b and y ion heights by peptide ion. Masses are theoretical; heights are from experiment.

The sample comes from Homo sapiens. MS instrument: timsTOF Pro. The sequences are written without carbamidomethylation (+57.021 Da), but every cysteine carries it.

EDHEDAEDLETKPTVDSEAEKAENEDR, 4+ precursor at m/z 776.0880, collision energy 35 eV
290.15/36% "y2+"; 382.14/50% "b3+";
419.19/42% "y3+"; 431.21/28% "y7++";
471.16/100% "b8++"; 495.73/33% "y8++";
511.18/46% "b4+"; 527.70/29% "b9++";
533.23/48% "y4+"; 595.77/50% "y10++";
626.21/35% "b5+"; 639.28/84% "y11++";
642.75/14% "b11++"; 662.27/28% "y5+";
696.80/33% "y12++"; 697.24/29% "b6+";
706.79/46% "b12++"; 733.31/72% "y6+";
746.33/14% "y13++"; 755.32/39% "b13++";
796.86/34% "y14++"; 826.28/26% "b7+";
845.38/29% "y15++"; 861.41/20% "y7+";
909.43/32% "y16++"; 941.31/23% "b8+";
959.95/18% "y17++"; 990.45/35% "y8+";
1024.47/44% "y18++"; 1054.40/39% "b9+";
1061.49/55% "y9+"; 1081.02/43% "y19++";
1120.97/23% "b20++"

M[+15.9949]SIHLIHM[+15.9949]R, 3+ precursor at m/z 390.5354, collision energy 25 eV
235.07/50% "b2+"; 322.15/71% "y2+";
348.16/40% "b3+"; 459.21/70% "y3+";
485.22/50% "b4+"; 511.78/100% "y8++";
572.30/74% "y4+"; 598.30/54% "b5+";
685.38/57% "y5+"; 822.44/66% "y6+"

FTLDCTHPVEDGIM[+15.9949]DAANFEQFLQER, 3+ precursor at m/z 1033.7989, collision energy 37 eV
304.16/69% "y2+"; 362.21/43% "b3+";
432.22/70% "y3+"; 477.23/35% "b4+";
545.30/93% "y4+"; 548.77/41% "y8++";
605.80/23% "y9++"; 641.31/52% "y10++";
658.28/56% "b11++"; 676.83/43% "y11++";
686.80/59% "b12++"; 692.37/36% "y5+";
734.35/17% "y12++"; 738.31/69% "b6+";
743.34/56% "b13++"; 807.86/36% "y13++";
816.86/35% "b14++"; 820.43/77% "y6+";
864.41/31% "y14++"; 874.37/66% "b15++";
875.37/59% "b7+"; 892.92/65% "y15++";
909.89/61% "b16++"; 945.41/26% "b17++";
949.47/100% "y7+"; 1002.43/19% "b18++";
1071.49/19% "b9+"; 1075.96/57% "b19++";
1096.54/17% "y8+"; 1113.01/24% "y19++";
1140.48/22% "b20++"; 1200.54/10% "b10+";
1204.51/58% "b21++"; 1210.59/57% "y9+";
1278.05/54% "b22++"; 1281.62/20% "y10+";
1315.56/50% "b11+"; 1334.59/31% "b23++";
1369.59/39% "y23++"; 1372.58/63% "b12+";
1398.62/31% "b24++"; 1463.14/40% "b25++";
1467.69/9% "y12+"; 1485.67/8% "b13+"

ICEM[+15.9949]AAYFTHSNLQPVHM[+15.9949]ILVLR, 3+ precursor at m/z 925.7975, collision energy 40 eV
274.12/74% "b2+"; 403.16/62% "b3+";
547.33/100% "y9++"; 621.24/61% "b5+";
667.90/93% "y11++"; 692.27/68% "b6+";
777.84/74% "b13++"; 841.87/74% "b14++";
855.34/36% "b7+"; 1078.08/72% "y18++";
1093.66/48% "y9+"; 1240.51/42% "b10+";
1251.64/30% "y21++"; 1331.65/16% "y22++"